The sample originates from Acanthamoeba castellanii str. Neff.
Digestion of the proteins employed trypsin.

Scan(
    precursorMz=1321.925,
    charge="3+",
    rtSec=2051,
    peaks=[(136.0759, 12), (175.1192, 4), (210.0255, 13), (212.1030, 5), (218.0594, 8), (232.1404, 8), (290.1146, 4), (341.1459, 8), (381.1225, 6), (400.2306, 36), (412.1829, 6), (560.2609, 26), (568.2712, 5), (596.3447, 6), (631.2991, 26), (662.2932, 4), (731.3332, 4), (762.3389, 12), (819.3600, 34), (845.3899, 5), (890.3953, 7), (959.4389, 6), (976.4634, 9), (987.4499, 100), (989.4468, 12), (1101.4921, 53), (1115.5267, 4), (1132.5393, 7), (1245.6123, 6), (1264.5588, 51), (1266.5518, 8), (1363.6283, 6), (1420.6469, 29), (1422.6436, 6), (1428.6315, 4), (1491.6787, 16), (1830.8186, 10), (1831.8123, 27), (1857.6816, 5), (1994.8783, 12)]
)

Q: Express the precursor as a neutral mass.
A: 3962.753 Da. Working: subtract the proton mass 1.00728 from the m/z, then multiply by 3.

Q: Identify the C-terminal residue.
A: Arginine, symbol R.

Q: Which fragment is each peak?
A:
* 136.0759 = Imm-Y
* 175.1192 = y1
* 212.1030 = internal PN
* 218.0594 = b2
* 232.1404 = y2
* 341.1459 = internal PNE
* 381.1225 = b3
* 400.2306 = y4
* 412.1829 = internal PNEA
* 560.2609 = y5
* 568.2712 = internal PNEAGV
* 596.3447 = internal PIATNV
* 631.2991 = y6
* 662.2932 = b6
* 762.3389 = y7
* 819.3600 = y8
* 890.3953 = y9
* 959.4389 = b9-NH3
* 976.4634 = b9
* 987.4499 = y10
* 1101.4921 = y11
* 1115.5267 = b11-NH3
* 1132.5393 = b11
* 1264.5588 = y12
* 1363.6283 = y13
* 1420.6469 = y14
* 1491.6787 = y15
* 1831.8123 = y18
* 1994.8783 = y19

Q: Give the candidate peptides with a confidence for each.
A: GC(+57.02)YPIATNVGVLYADASGC(+57.02)YPNEAGVYNPAGMAC(+57.02)PAGR (prob. 0.99)

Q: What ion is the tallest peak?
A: Ion: y10. m/z: 987.4499. Corresponds to the last 10 residues (PAGMACPAGR), charge 1+.